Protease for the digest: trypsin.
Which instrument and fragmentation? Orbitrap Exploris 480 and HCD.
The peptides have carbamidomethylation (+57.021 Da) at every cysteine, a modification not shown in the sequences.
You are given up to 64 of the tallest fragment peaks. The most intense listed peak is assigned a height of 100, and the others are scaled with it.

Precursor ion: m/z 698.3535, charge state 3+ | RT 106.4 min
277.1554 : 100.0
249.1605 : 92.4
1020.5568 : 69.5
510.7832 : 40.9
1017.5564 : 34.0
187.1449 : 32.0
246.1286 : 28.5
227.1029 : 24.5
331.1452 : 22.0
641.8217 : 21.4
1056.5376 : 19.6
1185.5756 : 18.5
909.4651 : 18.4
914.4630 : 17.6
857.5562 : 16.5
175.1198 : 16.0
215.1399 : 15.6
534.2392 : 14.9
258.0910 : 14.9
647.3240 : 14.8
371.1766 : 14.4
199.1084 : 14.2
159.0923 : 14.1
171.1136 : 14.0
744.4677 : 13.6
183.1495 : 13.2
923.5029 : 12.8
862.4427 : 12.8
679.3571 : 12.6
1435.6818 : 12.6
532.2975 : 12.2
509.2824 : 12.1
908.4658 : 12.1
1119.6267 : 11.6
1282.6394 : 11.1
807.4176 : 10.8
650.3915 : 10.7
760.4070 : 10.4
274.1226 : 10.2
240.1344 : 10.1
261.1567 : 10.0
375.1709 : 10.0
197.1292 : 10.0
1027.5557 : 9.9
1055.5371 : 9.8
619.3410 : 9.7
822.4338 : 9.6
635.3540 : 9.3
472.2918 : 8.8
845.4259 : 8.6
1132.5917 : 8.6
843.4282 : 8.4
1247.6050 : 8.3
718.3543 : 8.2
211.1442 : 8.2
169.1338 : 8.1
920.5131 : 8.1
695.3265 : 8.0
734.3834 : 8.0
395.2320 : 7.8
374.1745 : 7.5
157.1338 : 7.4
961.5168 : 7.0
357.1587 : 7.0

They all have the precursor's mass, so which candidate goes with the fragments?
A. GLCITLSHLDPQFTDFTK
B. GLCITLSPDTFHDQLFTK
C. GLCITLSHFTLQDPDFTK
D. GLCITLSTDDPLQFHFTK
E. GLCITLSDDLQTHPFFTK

Pick D, GLCITLSTDDPLQFHFTK. Matched ions (b and y): 5 for A, 5 for B, 5 for C, 13 for D and 5 for E.

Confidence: 0.99
Assignments:
ion	m/z
b2	171.1136
b3	331.1452
y3	395.2320
y8^2	509.2824
y4	532.2975
y5	679.3571
y12^2	718.3543
y6	807.4176
b16-H2O^2	914.4630
y7	920.5131
y8	1017.5564
y9	1132.5917
y10	1247.6050
y12	1435.6818
Likely co-fragmented peptide: IPEFSWYSPLR, charge 2, m/z 697.86; its peaks: y1 175.1198, b2 211.1442, y4 472.2918, y5 635.3540, y7 908.4658, y8 1055.5371